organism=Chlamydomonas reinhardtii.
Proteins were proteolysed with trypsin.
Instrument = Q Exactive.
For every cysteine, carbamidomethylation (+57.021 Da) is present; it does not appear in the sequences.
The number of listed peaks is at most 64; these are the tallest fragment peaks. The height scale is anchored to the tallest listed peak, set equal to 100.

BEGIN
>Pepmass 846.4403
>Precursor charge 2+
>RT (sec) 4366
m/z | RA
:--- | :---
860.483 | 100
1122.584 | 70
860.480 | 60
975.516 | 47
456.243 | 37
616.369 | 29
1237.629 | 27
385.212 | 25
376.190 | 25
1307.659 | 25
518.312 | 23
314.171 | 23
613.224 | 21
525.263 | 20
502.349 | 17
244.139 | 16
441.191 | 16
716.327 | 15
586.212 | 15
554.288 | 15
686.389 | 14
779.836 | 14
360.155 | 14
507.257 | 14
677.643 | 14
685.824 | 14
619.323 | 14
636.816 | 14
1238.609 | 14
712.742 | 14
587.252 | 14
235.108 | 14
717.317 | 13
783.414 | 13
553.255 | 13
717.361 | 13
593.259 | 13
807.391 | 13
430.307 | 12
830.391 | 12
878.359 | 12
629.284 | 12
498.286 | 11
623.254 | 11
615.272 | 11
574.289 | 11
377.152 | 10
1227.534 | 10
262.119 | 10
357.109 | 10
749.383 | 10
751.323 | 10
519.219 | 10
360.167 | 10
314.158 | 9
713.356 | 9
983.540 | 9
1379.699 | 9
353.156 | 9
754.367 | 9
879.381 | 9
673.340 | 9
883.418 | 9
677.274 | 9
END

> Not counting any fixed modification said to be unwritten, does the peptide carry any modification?
No modifications to list.

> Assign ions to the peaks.
y4 = 430.307; y6 +DA = 616.369; y8 +PF = 860.483; y9 +D = 975.516; y10 +F = 1122.584; y12 +AN = 1307.659; y14++ +EA = 754.367; b3 +ALE = 314.171; b4 +A = 385.212; b5 +A = 456.243; b7 +NF = 717.361; b6-NH3 = 553.255; internal-FDP = 360.155

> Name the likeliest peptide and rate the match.
ALEAANFDPFDAGLLK, probability 0.99

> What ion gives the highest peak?
The annotation at m/z 860.483 is y8, which stands for the last 8 residues (PFDAGLLK), charge 1+.